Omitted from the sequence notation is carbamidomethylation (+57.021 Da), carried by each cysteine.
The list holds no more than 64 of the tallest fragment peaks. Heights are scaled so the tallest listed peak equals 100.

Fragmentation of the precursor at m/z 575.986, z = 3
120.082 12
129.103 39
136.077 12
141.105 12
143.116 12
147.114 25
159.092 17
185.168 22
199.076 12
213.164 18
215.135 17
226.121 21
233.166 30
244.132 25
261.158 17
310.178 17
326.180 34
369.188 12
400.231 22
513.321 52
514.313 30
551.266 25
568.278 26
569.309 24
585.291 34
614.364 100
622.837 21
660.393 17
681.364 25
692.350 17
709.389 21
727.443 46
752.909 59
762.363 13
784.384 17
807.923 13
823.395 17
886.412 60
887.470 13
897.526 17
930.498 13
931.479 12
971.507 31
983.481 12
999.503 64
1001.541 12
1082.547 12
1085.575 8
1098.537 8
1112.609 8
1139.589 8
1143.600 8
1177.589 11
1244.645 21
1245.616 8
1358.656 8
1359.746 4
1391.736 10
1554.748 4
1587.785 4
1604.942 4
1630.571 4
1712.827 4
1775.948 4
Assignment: GIRNQMEGLITGLPAR [90%]
Intensity explained: 33%
Identified fragments: y5 at 513.321; y6 +T at 614.364; y7 +I at 727.443; b5 at 569.309; b8 +MEG at 886.412; b9 +L at 999.503; b10 +I at 1112.609; y3-17 at 326.180; a2 at 143.116; a9 at 971.507

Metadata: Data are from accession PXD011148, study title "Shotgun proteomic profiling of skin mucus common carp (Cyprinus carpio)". The sample originates from Cyprinus carpio. enzyme=trypsin. Spectra from TripleTOF 5600.